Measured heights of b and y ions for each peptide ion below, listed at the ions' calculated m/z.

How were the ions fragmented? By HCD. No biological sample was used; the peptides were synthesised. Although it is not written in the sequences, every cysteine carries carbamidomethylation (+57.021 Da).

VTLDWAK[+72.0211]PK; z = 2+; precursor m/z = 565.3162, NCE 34
147.113 53 y1+
201.123 71 b2+
244.166 86 y2+
314.207 13 b3+
429.234 17 b4+
444.282 37 y3+
465.258 10 y7++
515.319 35 y4+
686.351 10 b6+
701.398 62 y5+
816.425 100 y6+
929.509 67 y7+
1030.557 32 y8+

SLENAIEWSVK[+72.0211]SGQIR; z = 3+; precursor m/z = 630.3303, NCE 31
175.119 22 y1+
201.123 29 b2+
208.634 1 y3++
288.203 8 y2+
330.166 4 b3+
380.719 15 y6++
416.262 8 y3+
430.253 10 y7++
444.209 5 b4+
473.283 34 y4+
473.769 1 y8++
515.246 21 b5+
560.315 100 y5+
566.809 2 y9++
628.330 11 b6+
757.373 6 b7+
760.431 76 y6+
859.500 33 y7+
943.452 4 b8+
946.532 26 y8+
1030.484 1 b9+
1129.552 1 b10+
1132.611 5 y9+
1261.654 5 y10+
1374.738 1 y11+
1601.781 1 b14+

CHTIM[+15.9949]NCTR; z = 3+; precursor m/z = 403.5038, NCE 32
138.587 2 y2++
175.119 53 y1+
276.167 100 y2+
298.097 1 b2+
467.172 1 b7++
524.737 6 y8++

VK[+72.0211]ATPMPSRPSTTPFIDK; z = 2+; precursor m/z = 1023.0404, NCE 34
147.113 26 y1+
262.140 40 y2+
300.192 100 b2+
371.229 67 b3+
375.224 21 y3+
472.277 20 b4+
619.345 38 y5+
787.406 13 y14++
821.440 6 y7+
973.506 10 y17++
1005.525 6 y9+
1345.711 32 y12+
1426.736 26 b13+
1573.804 73 y14+
1674.852 8 y15+
1745.889 25 y16+

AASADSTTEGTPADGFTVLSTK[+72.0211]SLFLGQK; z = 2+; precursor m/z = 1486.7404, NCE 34
147.113 20 y1+
230.114 31 b3+
332.193 100 y3+
416.178 53 b5+
445.277 63 y4+
503.210 24 b6+
592.345 87 y5+
792.461 79 y7+
992.578 62 y8+
1093.625 46 y9+
1180.657 98 y10+
1293.741 55 y11+
1493.857 31 y13+
1697.947 39 y15+
1981.064 47 y18+

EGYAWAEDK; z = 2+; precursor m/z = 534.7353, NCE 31
147.113 25 y1+
187.071 23 b2+
262.140 73 y2+
324.653 4 y5++
350.135 9 b3+
360.172 2 y6++
391.182 23 y3+
462.219 100 y4+
470.214 1 y8++
607.251 1 b5+
648.299 85 y5+
678.288 1 b6+
719.336 56 y6+
882.399 9 y7+
939.421 6 y8+

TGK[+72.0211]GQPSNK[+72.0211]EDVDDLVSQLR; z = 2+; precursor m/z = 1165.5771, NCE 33
175.119 48 y1+
359.193 45 b3+
503.294 65 y4+
641.325 19 b6+
715.446 34 y6+
830.473 32 y7+
945.500 26 y8+
1044.568 46 y9+
1159.595 27 y10+
1288.638 42 y11+
1786.882 100 y15+

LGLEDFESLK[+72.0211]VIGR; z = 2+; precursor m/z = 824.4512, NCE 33
171.113 29 b2+
175.119 17 y1+
232.140 41 y2+
284.197 18 b3+
345.224 31 y3+
413.239 10 b4+
444.293 33 y4+
528.266 7 b5+
644.409 40 y5+
757.493 25 y6+
804.377 2 b7+
844.525 94 y7+
891.409 3 b8+
973.568 81 y8+
1120.636 72 y9+
1204.610 2 b10+
1235.663 100 y10+
1364.706 62 y11+
1477.790 5 y12+
1534.811 13 y13+

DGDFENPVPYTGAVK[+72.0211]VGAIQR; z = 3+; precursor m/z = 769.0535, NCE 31
173.056 4 b2+
175.119 19 y1+
244.153 3 y4++
288.083 17 b3+
303.178 11 y2+
322.198 3 y6++
416.262 11 y3+
422.256 10 y7++
435.151 4 b4+
471.790 3 y8++
487.299 15 y4+
507.309 1 y9++
544.320 100 y5+
564.194 8 b5+
586.343 3 y11++
643.389 67 y6+
667.875 1 y12++
678.237 17 b6+
716.401 12 y13++
765.936 1 y14++
775.289 4 b7+
814.462 1 y15++
831.886 1 b15++
843.505 51 y7+
871.483 1 y16++
874.358 23 b8+
881.420 1 b16++
909.931 1 b17++
942.573 24 y8+
971.411 1 b9+
1009.539 1 y18++
1013.610 3 y9+
1070.632 11 y10+
1095.563 7 y20++
1134.474 1 b10+
1171.679 9 y11+
1235.521 2 b11+
1292.543 2 b12+
1334.743 2 y12+
1363.580 3 b13+
1431.795 13 y13+
1462.649 4 b14+

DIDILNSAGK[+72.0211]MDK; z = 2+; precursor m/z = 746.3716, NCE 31
147.113 46 y1+
229.118 66 b2+
344.145 100 b3+
361.181 9 y6++
393.180 24 y3+
457.229 35 b4+
593.296 35 y4+
650.318 47 y5+
684.356 14 b6+
721.355 17 y6+
771.388 23 b7+
808.387 23 y7+
842.425 19 b8+
922.430 54 y8+
1035.514 64 y9+
1148.598 18 y10+
1263.625 7 y11+

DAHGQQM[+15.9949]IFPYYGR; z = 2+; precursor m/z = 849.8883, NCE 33
175.119 25 y1+
232.140 19 y2+
324.130 72 b3+
381.152 24 b4+
395.204 15 y3+
509.210 26 b5+
558.267 8 y4+
637.269 19 b6+
655.320 100 y5+
756.856 32 y12++
784.304 14 b7+
792.375 5 y13++
802.388 62 y6+
897.388 10 b8+
915.472 29 y7+
1044.457 12 b9+
1062.508 12 y8+
1190.566 15 y9+
1318.625 11 y10+
1375.646 34 y11+

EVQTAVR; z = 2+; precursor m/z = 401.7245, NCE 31
175.119 55 y1+
223.640 1 y4++
229.118 12 b2+
274.187 26 y2+
287.669 4 y5++
345.224 52 y3+
357.177 3 b3+
446.272 100 y4+
458.225 1 b4+
574.331 93 y5+
628.330 1 b6+
673.399 2 y6+

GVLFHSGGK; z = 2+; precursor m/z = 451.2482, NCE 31
147.113 77 y1+
157.097 72 b2+
204.134 5 y2+
243.127 28 y5++
261.156 19 y3+
270.181 27 b3+
316.661 24 y6++
348.188 62 y4+
373.203 68 y7++
378.195 7 b8++
417.250 4 b4+
422.737 4 y8++
485.247 90 y5+
554.309 12 b5+
632.315 100 y6+
641.341 7 b6+
698.362 4 b7+
745.399 99 y7+
755.383 12 b8+
844.468 1 y8+